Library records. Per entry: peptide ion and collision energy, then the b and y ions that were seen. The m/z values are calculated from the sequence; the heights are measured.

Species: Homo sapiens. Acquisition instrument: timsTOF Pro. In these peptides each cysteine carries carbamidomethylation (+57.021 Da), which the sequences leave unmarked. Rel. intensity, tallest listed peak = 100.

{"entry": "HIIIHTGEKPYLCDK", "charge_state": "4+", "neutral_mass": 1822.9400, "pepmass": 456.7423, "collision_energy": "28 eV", "peaks": [[251.150,32,"b2"],[262.140,28,"y2"],[307.692,40,"b5 2+"],[358.216,33,"b6 2+"],[364.234,75,"b3"],[386.727,41,"b7 2+"],[398.189,25,"y6 2+"],[422.170,33,"y3"],[451.248,43,"b8 2+"],[462.236,32,"y7 2+"],[477.318,100,"b4"],[535.254,45,"y4"],[555.268,26,"y9 2+"],[563.822,27,"b10 2+"],[605.792,38,"y10 2+"],[614.377,21,"b5"],[645.354,12,"b11 2+"],[698.318,50,"y5"],[795.371,46,"y6"],[1109.530,11,"y9"]]}

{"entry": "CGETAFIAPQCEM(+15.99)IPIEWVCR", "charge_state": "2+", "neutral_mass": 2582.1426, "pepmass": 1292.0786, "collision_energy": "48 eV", "peaks": [[335.150,41,"y2"],[347.102,32,"b3"],[434.218,73,"y3"],[519.187,100,"b5"],[620.297,42,"y4"],[666.255,60,"b6"],[749.340,18,"y5"],[779.339,41,"b7"],[850.376,92,"b8"],[959.477,73,"y7"],[1348.639,17,"y10"],[1636.728,37,"y12"]]}

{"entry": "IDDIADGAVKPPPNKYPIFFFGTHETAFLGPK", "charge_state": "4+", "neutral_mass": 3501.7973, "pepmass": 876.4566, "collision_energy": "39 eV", "peaks": [[229.118,22,"b2"],[301.187,21,"y3"],[344.145,100,"b3"],[457.229,28,"b4"],[500.267,40,"y9 2+"],[528.266,26,"b5"],[548.288,12,"b11 2+"],[561.340,9,"y5"],[579.301,26,"y11 2+"],[596.814,14,"b12 2+"],[632.377,16,"y6"],[643.293,17,"b6"],[652.835,29,"y12 2+"],[700.315,8,"b7"],[726.370,16,"y13 2+"],[733.424,12,"y7"],[771.352,12,"b8"],[799.904,10,"y14 2+"],[847.941,18,"b16 2+"],[862.467,31,"y8"],[870.420,6,"b9"],[904.972,13,"y16 2+"],[986.504,31,"y17 2+"],[998.515,11,"b10"],[999.526,15,"y9"],[1050.551,18,"y18 2+"],[1100.078,6,"b20 2+"],[1100.573,16,"y10"],[1107.573,7,"y19 2+"],[1156.099,17,"y20 2+"],[1157.595,7,"y11"],[1204.625,17,"y21 2+"],[1253.152,22,"y22 2+"],[1402.252,12,"y25 2+"],[1451.732,17,"y13"]]}

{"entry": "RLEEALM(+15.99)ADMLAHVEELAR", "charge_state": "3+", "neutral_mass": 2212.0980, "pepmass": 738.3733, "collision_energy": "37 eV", "peaks": [[246.156,12,"y2"],[270.192,7,"b2"],[309.166,21,"y5 2+"],[356.703,24,"b6 2+"],[359.240,16,"y3"],[399.235,6,"b3"],[427.230,100,"y7 2+"],[430.221,17,"b7 2+"],[462.749,56,"y8 2+"],[465.739,22,"b8 2+"],[488.283,3,"y4"],[519.291,28,"y9 2+"],[523.253,24,"b9 2+"],[528.278,37,"b4"],[584.811,24,"y10 2+"],[588.773,23,"b10 2+"],[599.315,47,"b5"],[617.325,55,"y5"],[642.324,10,"y11 2+"],[645.315,12,"b11 2+"],[677.843,12,"y12 2+"],[680.834,17,"b12 2+"],[712.399,65,"b6"],[716.394,62,"y6"],[749.363,18,"b13 2+"],[751.361,26,"y13 2+"],[798.897,23,"b14 2+"],[843.421,11,"y15 2+"],[853.453,35,"y7"],[859.434,8,"b7"],[863.419,18,"b15 2+"],[907.942,6,"y16 2+"],[924.490,26,"y8"],[927.940,15,"b16 2+"],[930.471,16,"b8"],[984.482,13,"b17 2+"],[1020.000,13,"b18 2+"],[1037.574,23,"y9"],[1045.498,5,"b9"],[1168.614,20,"y10"],[1176.539,7,"b10"],[1283.641,7,"y11"],[1354.678,14,"y12"],[1360.660,8,"b12"]]}

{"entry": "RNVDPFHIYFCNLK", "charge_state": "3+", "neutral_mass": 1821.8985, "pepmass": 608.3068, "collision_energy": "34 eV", "peaks": [[370.220,53,"b3"],[374.240,39,"y3"],[433.717,63,"b7 2+"],[485.247,61,"b4"],[490.259,54,"b8 2+"],[534.270,50,"y4"],[571.791,75,"b9 2+"],[582.299,10,"b5"],[725.340,52,"b11 2+"],[729.368,100,"b6"],[844.402,70,"y6"],[866.427,43,"b7"],[957.486,9,"y7"],[1142.574,39,"b9"]]}

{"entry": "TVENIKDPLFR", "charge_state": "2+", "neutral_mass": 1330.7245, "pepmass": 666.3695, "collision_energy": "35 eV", "peaks": [[201.123,9,"b2"],[322.187,11,"y2"],[330.166,11,"b3"],[435.271,14,"y3"],[444.209,20,"b4"],[532.324,100,"y4"],[557.293,14,"b5"],[647.351,22,"y5"],[775.446,31,"y6"],[800.415,23,"b7"],[888.530,15,"y7"],[1002.573,15,"y8"],[1010.552,5,"b9"],[1131.616,17,"y9"]]}

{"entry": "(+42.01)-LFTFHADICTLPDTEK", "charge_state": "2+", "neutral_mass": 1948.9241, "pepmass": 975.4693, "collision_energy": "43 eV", "peaks": [[303.170,18,"b2"],[377.203,45,"y3"],[404.218,20,"b3"],[492.230,8,"y4"],[551.286,9,"b4"],[589.283,100,"y5"],[688.345,40,"b5"],[702.367,23,"y6"],[759.382,42,"b6"],[803.415,23,"y7"],[874.409,4,"b7"],[963.445,22,"y8"],[987.493,7,"b8"],[1076.529,15,"y9"],[1147.524,12,"b9"],[1191.556,21,"y10"],[1248.572,23,"b10"],[1262.593,26,"y11"],[1361.656,10,"b11"],[1399.652,15,"y12"],[1647.768,3,"y14"]]}

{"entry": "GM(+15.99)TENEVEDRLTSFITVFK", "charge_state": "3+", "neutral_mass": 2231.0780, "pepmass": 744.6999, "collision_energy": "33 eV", "peaks": [[294.181,64,"y2"],[393.250,64,"y3"],[494.297,61,"y4"],[589.243,64,"b10 2+"],[607.381,58,"y5"],[777.930,61,"y13 2+"],[841.482,19,"y7"],[842.451,100,"y14 2+"],[899.473,93,"y15 2+"],[906.351,37,"b8"],[942.529,78,"y8"],[963.994,78,"y16 2+"],[1014.518,93,"y17 2+"],[1088.036,70,"y18 2+"]]}